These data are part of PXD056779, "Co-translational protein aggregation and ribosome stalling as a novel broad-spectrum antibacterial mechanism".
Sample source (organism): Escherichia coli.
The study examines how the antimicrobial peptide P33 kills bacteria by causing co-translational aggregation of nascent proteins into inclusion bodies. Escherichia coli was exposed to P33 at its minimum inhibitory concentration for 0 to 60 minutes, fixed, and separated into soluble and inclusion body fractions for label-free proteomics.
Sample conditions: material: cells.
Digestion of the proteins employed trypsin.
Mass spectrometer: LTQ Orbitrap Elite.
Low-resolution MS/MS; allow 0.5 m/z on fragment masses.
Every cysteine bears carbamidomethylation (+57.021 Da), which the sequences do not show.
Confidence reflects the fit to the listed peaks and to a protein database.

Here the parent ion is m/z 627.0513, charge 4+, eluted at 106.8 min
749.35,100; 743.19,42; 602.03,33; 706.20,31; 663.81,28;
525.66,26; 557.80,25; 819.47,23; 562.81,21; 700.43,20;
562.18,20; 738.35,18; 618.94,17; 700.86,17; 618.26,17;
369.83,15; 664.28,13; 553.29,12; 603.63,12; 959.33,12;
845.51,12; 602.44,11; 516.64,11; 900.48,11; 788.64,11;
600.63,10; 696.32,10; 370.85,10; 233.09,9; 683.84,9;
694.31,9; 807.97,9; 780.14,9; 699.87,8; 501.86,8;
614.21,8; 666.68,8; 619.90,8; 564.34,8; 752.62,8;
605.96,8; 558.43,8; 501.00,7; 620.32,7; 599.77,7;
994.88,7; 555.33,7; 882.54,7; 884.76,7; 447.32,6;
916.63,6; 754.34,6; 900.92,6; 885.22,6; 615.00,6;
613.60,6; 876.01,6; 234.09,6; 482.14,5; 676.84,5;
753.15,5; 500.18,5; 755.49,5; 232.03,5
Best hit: CVEQ[Deamidated]LANWHKELEEYKNASR
Conf.: 50%
Not ruled out: CVEQLAN[Deamidated]WHKELEEYKNASR, probability 45%
Positional isomers that this scan does not fully resolve.
Peak assignments under the best match: 232.03 is a(2)+; 369.83 is y(6)++; 447.32 is y(4)+; 500.18 is b(4)-H2O+; 555.33 is y(9)++; 602.03 is y(14)+++; 614.21 is b(5)-NH3+; 683.84 is y(11)++; 706.20 is y(17)+++; 738.35 is y(6)+; 752.62 is y(12)++; 845.51 is y(13)++